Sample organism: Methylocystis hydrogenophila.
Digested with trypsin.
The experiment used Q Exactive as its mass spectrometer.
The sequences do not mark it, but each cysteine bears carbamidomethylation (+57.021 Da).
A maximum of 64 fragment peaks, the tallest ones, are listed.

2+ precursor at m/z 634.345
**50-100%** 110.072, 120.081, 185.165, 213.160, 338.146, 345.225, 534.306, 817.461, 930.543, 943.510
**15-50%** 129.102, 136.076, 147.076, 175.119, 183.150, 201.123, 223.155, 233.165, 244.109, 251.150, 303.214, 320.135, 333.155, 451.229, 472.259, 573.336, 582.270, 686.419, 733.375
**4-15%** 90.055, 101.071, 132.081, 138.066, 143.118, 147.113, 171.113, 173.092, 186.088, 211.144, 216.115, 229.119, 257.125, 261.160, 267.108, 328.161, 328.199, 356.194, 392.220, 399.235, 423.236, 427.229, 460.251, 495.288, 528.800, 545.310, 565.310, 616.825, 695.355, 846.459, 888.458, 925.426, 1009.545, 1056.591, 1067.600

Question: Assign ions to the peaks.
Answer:
mz,ion
175.119,y_1 +R
345.225,y_3 +LG
460.251,y_4 +D
573.336,y_5 +L
686.419,y_6 +L
817.461,y_7 +M
930.543,y_8 +L
1067.600,y_9 +H
534.306,y_9++
338.146,b_3 +AEH
451.229,b_4 +L
582.270,b_5 +M
695.355,b_6 +L
328.199,y_3-NH3
320.135,b_3-H2O
173.092,a_2
423.236,a_4
143.118,internal-LG-CO
171.113,internal-LG
201.123,internal-LD-CO
223.155,internal-HL-CO
229.119,internal-LD
251.150,internal-HL
267.108,internal-EH
110.072,immonium H

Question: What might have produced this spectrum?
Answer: AEHLMLLDLGR
Confidence in the match: 99%

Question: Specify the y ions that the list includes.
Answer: y1, y3, y4, y5, y6, y7, y8 and y9.

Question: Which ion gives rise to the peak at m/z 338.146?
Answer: You are looking at b_3 at m/z 338.146, which corresponds to the first 3 residues (AEH), charge 1+.

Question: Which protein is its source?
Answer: Anthranilate synthase component 1 (trpE, A0A9W6LS70, Methylocystis echinoides), residues 346 to 356; the same sequence is also encoded elsewhere (other genes: 1).